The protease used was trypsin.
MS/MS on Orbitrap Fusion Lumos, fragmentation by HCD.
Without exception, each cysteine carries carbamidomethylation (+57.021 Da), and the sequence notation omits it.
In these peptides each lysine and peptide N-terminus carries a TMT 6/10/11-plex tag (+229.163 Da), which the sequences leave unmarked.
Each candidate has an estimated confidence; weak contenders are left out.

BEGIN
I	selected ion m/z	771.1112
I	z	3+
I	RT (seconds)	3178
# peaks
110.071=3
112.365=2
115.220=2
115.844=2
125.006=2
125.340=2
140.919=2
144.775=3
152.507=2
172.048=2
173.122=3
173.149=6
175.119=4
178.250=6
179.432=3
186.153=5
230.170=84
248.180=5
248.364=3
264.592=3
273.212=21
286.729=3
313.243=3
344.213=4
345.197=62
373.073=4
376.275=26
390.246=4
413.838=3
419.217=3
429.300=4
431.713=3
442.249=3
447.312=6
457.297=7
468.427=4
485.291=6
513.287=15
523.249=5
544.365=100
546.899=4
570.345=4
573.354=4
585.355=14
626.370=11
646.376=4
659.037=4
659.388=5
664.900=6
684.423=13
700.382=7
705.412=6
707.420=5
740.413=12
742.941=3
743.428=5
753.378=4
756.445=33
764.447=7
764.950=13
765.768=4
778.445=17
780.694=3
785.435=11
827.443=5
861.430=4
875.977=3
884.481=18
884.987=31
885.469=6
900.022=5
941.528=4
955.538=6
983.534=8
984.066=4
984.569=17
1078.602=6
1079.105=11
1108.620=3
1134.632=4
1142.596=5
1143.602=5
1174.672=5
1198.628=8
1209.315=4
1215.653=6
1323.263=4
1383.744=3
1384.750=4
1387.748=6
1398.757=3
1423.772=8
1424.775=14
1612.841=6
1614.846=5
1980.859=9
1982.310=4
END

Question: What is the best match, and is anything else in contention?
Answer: DPALNSGVSQKPDPAK (very high)

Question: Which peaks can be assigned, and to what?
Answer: 230.170 = intact tag | 345.197 = b1 | 376.275 = y1 | 429.300 = y2-H2O | 442.249 = b2 | 447.312 = y2 | 485.291 = a3 | 513.287 = b3 | 544.365 = y3 | 570.345 = internal-KPD | 573.354 = internal-SQK | 626.370 = b4 | 659.388 = y4 | 664.900 = y8(2+) | 740.413 = b5 | 742.941 = y10(2+) | 756.445 = y5 | 778.445 = b11(2+) | 827.443 = b6 | 875.977 = b13-NH3(2+) | 900.022 = y13(2+) | 955.538 = a8 | 983.534 = b8 | 984.066 = y15(2+) | 1198.628 = b10

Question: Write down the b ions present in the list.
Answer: b1, b2, b3, b4, b5, b6, b8, b10 and b11.

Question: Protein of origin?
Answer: DNA topoisomerase 2-alpha (TOP2A, P11388, Homo sapiens), residues 1444 to 1459.